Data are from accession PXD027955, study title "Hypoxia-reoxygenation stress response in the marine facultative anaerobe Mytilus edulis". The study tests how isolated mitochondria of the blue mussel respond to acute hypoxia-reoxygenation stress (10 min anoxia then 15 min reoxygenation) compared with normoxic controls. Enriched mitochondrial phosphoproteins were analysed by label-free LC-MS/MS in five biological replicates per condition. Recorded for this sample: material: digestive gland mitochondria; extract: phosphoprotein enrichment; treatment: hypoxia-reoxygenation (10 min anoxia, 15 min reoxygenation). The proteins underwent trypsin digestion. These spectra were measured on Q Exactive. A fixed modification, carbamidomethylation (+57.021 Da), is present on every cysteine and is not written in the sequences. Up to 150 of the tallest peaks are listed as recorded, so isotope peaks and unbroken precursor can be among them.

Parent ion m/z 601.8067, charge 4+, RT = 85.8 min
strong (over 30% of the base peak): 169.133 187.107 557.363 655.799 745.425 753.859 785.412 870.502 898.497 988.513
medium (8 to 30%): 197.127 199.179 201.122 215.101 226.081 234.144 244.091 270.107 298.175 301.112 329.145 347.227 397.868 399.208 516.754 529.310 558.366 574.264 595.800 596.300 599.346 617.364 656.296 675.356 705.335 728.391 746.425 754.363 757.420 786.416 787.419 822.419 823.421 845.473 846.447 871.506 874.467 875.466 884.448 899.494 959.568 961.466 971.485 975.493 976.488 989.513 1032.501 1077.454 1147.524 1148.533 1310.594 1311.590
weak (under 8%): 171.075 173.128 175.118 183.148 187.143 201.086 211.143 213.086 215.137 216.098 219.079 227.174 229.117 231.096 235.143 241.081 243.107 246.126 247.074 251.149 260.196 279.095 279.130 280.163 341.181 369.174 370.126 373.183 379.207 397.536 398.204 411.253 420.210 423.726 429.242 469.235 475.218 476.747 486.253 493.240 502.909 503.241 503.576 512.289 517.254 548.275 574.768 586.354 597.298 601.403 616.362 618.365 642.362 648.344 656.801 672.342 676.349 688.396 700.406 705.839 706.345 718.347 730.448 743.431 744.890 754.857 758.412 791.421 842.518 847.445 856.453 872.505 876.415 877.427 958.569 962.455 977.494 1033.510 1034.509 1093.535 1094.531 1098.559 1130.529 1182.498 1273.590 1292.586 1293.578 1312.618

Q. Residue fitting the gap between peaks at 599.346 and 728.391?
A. Gap of 129.045 observed, consistent with residue mass 129.043 for glutamate (E).

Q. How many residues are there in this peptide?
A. 22 residues long.

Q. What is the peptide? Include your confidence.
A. SRELLEGIPVYDADGNRVGESK (prob. 0.99)

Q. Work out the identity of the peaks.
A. 785.412 (b7), 870.502 (a8), 655.799 (y12^2+), 753.859 (y14^2+), 898.497 (b8), 786.416 (b7 13C), 1310.594 (y12), 1032.501 (y10), 846.447 (y8), 871.506 (a8 13C), 754.363 (y14^2+ 13C), 1147.524 (y11), 656.296 (y12^2+ 13C), 757.420 (a7), 728.391 (b6), 961.466 (y9), 1311.590 (y12 13C), 244.091 (int(ADG)), 599.346 (b5), 1148.533 (y11 13C), 899.494 (b8 13C), 574.264 (y11^2+), 234.144 (y2), 516.754 (y10^2+), 705.335 (y13^2+), 787.419 (b7 13C2), 847.445 (y8 13C), 656.801 (y12^2+ 13C2), 475.218 (int(PVYD)), 1033.510 (y10 13C), 706.345 (y13^2+ 13C2), 503.241 (y14^3+ 13C), 517.254 (y10^2+ 13C), 502.909 (y14^3+), 705.839 (y13^2+ 13C), 1034.509 (y10 13C2), 1293.578 (y12-NH3), 503.576 (y14^3+ 13C2), 872.505 (a8 13C2), 1292.586 (y12-H2O), 469.235 (b4-NH3), 423.726 (y8^2+), 574.768 (y11^2+ 13C), 420.210 (y4), 373.183 (b3)

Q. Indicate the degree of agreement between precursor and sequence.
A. Taking 601.8080 as the calculated m/z, the error equals -2.2 ppm.

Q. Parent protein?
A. Sidoreflexin (MEDL_59934, A0A8S3UQR7), residues 185 to 206.

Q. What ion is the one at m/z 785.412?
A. The ion observed at m/z 785.412 is b7. It represents the first 7 residues (SRELLEG), charge 1+.